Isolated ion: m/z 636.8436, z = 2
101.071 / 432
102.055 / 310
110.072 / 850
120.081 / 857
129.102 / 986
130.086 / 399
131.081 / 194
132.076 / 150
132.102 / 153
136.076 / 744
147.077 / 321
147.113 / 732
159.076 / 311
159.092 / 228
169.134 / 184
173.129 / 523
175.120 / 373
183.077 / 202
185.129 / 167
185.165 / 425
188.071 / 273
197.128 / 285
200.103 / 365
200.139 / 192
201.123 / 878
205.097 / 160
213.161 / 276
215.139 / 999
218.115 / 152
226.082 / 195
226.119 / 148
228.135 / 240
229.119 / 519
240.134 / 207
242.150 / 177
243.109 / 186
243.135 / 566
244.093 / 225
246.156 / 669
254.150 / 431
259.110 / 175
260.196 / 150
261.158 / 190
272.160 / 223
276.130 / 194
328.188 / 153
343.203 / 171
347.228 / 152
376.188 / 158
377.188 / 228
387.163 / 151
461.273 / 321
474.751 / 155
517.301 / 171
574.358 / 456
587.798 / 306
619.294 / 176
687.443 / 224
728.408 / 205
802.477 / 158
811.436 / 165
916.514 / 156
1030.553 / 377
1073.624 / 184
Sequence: LENNDILNTVK
Conf.: 0.99
Mods: none
Molecular formula: C54H93N15O20
Explained intensity: 28%
Backbone bonds with an ion: 8 of 10
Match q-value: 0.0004
Protein match: THO complex subunit HPR1 (HPR1, P17629)
Position in protein: 188-198
Measured neutral mass: 1271.673 Da
Annotated peaks:
147.11 → y_1
347.23 → y_3
461.27 → y_4
574.36 → y_5
687.44 → y_6
802.48 → y_7
916.51 → y_8
1030.55 → y_9
243.14 → b_2
129.10 → y_1-H2O
130.09 → y_1-NH3
215.14 → a_2
102.06 → immonium E

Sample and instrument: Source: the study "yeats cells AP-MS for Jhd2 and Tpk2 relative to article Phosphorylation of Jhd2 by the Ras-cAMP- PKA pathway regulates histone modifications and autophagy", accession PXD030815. The sample analysed here came from Saccharomyces cerevisiae. Recorded for this sample: material: affinity-purified protein complexes from cell lysate; medium: YPD rich medium; time: grown to OD600 1.0; extract: anti-FLAG or IgG bead affinity purification, on-bead trypsin digest. enzyme=trypsin. Instrument: Q Exactive HF (fragmentation by HCD).